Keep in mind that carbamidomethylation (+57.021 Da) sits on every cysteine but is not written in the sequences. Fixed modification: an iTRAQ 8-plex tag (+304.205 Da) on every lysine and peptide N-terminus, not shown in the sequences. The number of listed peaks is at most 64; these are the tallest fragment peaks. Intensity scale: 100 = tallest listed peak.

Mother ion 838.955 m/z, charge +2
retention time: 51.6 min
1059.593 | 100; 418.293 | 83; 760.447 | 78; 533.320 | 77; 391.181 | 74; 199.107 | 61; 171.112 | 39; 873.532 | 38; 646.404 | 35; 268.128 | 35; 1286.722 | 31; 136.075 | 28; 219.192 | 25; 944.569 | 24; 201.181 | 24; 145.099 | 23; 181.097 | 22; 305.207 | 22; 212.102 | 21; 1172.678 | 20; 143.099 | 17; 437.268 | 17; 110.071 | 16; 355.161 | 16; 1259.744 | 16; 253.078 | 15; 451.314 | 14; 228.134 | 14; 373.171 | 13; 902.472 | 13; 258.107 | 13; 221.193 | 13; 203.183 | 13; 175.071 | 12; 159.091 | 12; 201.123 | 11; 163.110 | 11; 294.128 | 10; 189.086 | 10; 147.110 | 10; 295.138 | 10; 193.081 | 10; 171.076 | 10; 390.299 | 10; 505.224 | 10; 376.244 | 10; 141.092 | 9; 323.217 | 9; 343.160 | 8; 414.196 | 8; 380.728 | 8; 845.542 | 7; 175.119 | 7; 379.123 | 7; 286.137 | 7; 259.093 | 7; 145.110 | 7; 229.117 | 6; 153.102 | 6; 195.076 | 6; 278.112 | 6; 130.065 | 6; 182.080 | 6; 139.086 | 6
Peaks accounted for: 171.08 [internal TS-H2O] | 171.11 [internal PT-CO] | 175.07 [y(2)-H2O] | 181.10 [internal PT-H2O] | 189.09 [internal TS] | 193.08 [y(2)] | 199.11 [internal PT] | 201.12 [internal DI-CO] | 212.10 [internal NP] | 228.13 [internal IN] | 229.12 [internal DI] | 268.13 [internal PTS-H2O] | 286.14 [internal PTS] | 294.13 [y(3)] | 343.16 [internal DIN] | 373.17 [y(4)-H2O] | 390.30 [a(1)] | 391.18 [y(4)] | 414.20 [internal NIAD] | 418.29 [b(1)] | 505.22 [y(5)] | 533.32 [b(2)] | 646.40 [b(3)] | 760.45 [b(4)] | 845.54 [a(5)] | 873.53 [b(5)] | 944.57 [b(6)] | 1059.59 [b(7)] | 1172.68 [b(8)] | 1286.72 [b(9)]
Candidate: IDINIADINPTSS 99%
PTMs: only the fixed ones
Monoisotopic mass: 1675.8935 Da
Intensity explained: 67%
Backbone bonds with an ion: 11 of 12

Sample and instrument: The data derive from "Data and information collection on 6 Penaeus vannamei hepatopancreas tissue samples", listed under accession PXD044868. The origin of the sample is Penaeus vannamei. Conditions of this sample: material: hepatopancreas; treatment: white spot syndrome virus infection; time: 12 h post infection. Digestion protease: trypsin. Instrument = Q Exactive HF.